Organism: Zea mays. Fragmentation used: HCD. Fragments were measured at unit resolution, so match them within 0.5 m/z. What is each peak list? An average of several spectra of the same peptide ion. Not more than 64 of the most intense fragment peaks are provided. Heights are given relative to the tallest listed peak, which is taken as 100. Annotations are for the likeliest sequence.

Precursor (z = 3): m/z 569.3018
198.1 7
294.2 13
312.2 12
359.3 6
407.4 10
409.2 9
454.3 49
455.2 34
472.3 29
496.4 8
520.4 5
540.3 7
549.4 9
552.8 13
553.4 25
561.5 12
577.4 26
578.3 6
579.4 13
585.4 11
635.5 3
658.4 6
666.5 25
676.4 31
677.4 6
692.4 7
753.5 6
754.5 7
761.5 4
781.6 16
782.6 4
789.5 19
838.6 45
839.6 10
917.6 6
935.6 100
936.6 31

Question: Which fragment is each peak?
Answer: y9 = 935.6; b4-H2O or b8-H2O^2+ = 454.3; y8 = 838.6; y9 13C = 936.6; b4 = 472.3; b10^2+ = 577.4; y6 = 666.5; y5 = 553.4; y14^2+ = 789.5; y7 = 781.6; y10^2+ = 561.5; b5 = 585.4; y8 13C = 839.6; y4 = 496.4; b6-NH3 = 754.5; b6-H2O = 753.5; y9-H2O = 917.6; y3 = 359.3; y7 13C = 782.6

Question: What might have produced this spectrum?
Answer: QDIDIWPGDLGHVLK (confidence 0.99)